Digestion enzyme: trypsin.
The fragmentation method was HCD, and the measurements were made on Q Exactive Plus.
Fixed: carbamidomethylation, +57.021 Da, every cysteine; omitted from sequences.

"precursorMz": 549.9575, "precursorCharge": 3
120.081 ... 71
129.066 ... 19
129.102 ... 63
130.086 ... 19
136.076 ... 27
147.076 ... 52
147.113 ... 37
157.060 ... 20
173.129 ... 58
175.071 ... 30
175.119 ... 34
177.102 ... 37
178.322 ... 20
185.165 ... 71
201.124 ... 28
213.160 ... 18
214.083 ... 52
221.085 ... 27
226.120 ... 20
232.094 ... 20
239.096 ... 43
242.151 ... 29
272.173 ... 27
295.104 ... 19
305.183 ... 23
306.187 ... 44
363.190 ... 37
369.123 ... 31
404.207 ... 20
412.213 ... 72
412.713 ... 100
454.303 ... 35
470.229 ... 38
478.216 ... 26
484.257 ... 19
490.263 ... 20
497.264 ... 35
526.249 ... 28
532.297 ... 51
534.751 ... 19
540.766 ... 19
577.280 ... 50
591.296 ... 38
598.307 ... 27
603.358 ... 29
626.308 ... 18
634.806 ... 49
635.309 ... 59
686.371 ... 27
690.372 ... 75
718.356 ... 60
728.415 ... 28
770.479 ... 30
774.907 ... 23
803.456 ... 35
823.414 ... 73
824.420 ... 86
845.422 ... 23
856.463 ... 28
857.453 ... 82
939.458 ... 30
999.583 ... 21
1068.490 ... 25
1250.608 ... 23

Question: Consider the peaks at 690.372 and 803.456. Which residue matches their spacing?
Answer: The separation is 113.084, consistent with leucine or isoleucine (L/I) at residue mass 113.084.

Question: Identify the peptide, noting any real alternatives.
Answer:
#1 VLGKNM[Oxidation]DAIIVDSEK: very high, 99%

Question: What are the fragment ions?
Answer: {"147.113": "y1", "363.190": "y3", "478.216": "y4", "577.280": "y5", "690.372": "y6", "803.456": "y7", "1250.608": "y11", "718.356": "y13++", "774.907": "y14++", "213.160": "b2", "845.422": "b8", "129.102": "y1-H2O", "130.086": "y1-NH3", "856.463": "y8-H2O", "857.453": "y8-NH3", "185.165": "a2"}